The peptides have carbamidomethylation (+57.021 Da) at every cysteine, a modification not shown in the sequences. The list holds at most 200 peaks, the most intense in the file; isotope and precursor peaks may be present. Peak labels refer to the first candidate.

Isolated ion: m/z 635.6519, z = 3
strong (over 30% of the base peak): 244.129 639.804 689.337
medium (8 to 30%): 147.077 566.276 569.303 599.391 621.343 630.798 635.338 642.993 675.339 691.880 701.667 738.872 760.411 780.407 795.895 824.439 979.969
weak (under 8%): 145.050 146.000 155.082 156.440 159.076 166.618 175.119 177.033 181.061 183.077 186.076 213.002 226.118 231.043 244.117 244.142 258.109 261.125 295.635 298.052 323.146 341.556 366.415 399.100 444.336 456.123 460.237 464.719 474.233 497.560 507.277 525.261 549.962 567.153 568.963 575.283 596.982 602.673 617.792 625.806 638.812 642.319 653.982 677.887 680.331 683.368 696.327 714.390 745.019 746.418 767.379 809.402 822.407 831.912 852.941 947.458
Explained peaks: 244.129 -> y2, 689.337 -> b13(2+), 639.804 -> b12(2+), 147.077 -> y1, 630.798 -> b12-H2O(2+), 795.895 -> b16(2+), 566.276 -> b11-H2O(2+), 738.872 -> b14(2+), 696.327 -> b7-NH3, 767.379 -> b15(2+), 244.142 -> internal-RS, 680.331 -> b13-H2O(2+), 575.283 -> b11(2+), 822.407 -> b17-H2O(2+), 947.458 -> b9, 474.233 -> b9(2+), 323.146 -> b4, 226.118 -> y2-H2O
Likeliest peptide: GAGHFRSPHTTEVVGGAPQ [99%]
Precursor error: +2.6 ppm
Explained intensity: 48%
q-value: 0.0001
Species: Mus musculus

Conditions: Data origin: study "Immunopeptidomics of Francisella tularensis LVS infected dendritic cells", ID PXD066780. The spectra come from peptides that were not subjected to protease digestion. Spectra were acquired on Q Exactive.